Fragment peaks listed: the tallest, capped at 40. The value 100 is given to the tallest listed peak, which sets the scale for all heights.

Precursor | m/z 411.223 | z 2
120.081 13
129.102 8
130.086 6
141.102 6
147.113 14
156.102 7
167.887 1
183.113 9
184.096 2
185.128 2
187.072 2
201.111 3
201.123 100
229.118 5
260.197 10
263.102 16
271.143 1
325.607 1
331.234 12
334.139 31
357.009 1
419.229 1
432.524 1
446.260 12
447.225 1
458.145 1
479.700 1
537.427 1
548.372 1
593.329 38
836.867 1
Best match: DLFDALK
ID confidence: 98%
Mods: none
Cleavages seen: 5 of 6
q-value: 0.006
Observed mass: 820.431 Da
Residues the ladder does not order: D1-L2
Assignments:
m/z 120.081: F immonium
m/z 129.102: y1-18
m/z 130.086: y1-17
m/z 147.113: y1
m/z 185.128: internal AL
m/z 187.072: internal DA
m/z 201.123: a2
m/z 229.118: b2
m/z 260.197: y2
m/z 263.102: internal FD
m/z 331.234: y3
m/z 334.139: internal FDA
m/z 446.260: y4
m/z 447.225: internal LFDA
m/z 593.329: y5

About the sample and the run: Taxon: Marchantia polymorpha. Proteins were proteolysed with trypsin. The peptide ions were fragmented by HCD; the mass spectrometer was Orbitrap Exploris 480.